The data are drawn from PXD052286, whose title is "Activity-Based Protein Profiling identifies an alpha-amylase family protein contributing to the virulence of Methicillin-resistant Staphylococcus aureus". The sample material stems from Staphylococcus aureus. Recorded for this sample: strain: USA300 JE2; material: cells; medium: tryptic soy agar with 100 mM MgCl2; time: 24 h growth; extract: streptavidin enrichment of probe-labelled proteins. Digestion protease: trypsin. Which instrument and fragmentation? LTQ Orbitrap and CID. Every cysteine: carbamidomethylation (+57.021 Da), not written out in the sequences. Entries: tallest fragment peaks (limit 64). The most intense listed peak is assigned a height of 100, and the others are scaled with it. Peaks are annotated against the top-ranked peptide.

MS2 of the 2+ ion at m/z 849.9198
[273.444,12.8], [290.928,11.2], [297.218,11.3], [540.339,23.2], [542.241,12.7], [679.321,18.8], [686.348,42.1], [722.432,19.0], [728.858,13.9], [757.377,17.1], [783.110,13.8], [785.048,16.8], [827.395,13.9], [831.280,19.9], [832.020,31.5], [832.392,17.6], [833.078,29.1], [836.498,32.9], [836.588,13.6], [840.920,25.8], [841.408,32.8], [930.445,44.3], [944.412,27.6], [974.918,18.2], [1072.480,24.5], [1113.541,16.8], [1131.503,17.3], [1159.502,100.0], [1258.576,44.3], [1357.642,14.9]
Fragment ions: {"944.41": "y7", "1072.48": "y8", "1159.50": "y9", "1258.58": "y10", "1357.64": "y11", "679.32": "y11++", "728.86": "y12++", "540.34": "b5", "1113.54": "b10", "840.92": "p-H2O++", "841.41": "p-NH3++"}
Candidates, best first: {"EIVVVSQNDEFTYR": "almost certain"}
PTMs: none
Formula: C75H115N19O26
Monoisotopic mass: 1697.8261 Da
Mass error: -0.6 ppm
Neutral mass: 1697.825 Da